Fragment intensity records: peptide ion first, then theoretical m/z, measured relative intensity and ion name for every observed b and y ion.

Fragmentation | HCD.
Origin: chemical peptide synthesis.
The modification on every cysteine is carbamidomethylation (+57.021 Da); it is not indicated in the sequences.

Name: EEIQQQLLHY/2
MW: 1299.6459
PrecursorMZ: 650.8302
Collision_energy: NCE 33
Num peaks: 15
182.081 3 y1
259.092 86 b2
319.140 100 y2
372.177 9 b3
432.224 33 y3
465.246 3 y7^2
500.235 3 b4
521.788 3 y8^2
545.308 27 y4
628.294 2 b5
673.367 19 y5
756.352 1 b6
801.425 30 y6
929.484 24 y7
1042.568 17 y8

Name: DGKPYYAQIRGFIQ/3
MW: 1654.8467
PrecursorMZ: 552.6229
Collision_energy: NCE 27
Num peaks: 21
147.076 100 y1
173.056 1 b2
260.160 13 y2
301.151 8 b3
362.669 3 b6^2
398.187 6 b7^2
462.217 2 b8^2
561.267 9 b5
596.809 5 b10^2
620.352 9 y5
625.320 5 b11^2
678.359 2 y11^2
698.854 84 b12^2
724.330 16 b6
733.436 12 y6
742.406 3 y12^2
755.396 93 b13^2
795.367 6 b7
861.494 9 y7
923.426 4 b8
932.531 3 y8

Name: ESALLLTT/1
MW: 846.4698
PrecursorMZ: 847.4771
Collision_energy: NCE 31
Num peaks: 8
217.082 5 b2
221.113 15 y2
288.119 93 b3
334.197 4 y3
401.203 100 b4
514.287 71 b5
627.371 12 b6
728.419 5 b7